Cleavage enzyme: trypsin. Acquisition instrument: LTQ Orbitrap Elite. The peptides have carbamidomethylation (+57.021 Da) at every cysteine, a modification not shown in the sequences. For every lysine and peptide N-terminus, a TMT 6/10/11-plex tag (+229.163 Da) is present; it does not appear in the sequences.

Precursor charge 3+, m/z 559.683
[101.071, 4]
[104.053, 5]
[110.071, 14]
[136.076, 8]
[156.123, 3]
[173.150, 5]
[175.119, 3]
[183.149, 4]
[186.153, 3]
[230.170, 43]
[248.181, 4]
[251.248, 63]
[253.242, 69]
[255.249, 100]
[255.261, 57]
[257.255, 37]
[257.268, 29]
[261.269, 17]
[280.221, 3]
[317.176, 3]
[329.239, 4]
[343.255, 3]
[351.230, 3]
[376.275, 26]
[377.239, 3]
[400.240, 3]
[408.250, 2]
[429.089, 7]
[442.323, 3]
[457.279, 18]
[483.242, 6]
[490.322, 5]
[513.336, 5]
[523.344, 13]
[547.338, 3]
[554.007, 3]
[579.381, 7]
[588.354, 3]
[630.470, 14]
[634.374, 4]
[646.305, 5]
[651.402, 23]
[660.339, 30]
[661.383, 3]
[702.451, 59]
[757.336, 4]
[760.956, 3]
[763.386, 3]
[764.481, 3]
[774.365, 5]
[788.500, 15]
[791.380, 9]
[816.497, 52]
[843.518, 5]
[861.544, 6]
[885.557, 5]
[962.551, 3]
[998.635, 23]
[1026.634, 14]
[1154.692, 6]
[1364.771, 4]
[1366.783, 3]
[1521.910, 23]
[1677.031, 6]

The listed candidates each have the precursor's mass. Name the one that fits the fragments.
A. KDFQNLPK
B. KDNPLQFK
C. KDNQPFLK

Select B (KDNPLQFK). In terms of matched b and y ions, the counts are 2 for A, 10 for B and 4 for C.

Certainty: confident, 99%
Fragment annotation: 376.28 [y1], 523.34 [y2], 651.40 [y3], 764.48 [y4], 861.54 [y5], 702.45 [b2], 816.50 [b3], 457.28 [b4(2+)], 1026.63 [b5], 1154.69 [b6], 634.37 [y3-NH3], 400.24 [b3-NH3(2+)], 788.50 [a3], 998.64 [a5], 554.01 [p-NH3(3+)], 1677.03 [p], 101.07 [imm(Q)], 230.17 [whole tag]
Apparently also in the isolation window: LDSDMLQYGGHGR [z=3] - 175.12 [y1], 483.24 [y5], 646.31 [y6], 660.34 [b4], 774.37 [y7], 791.38 [b5]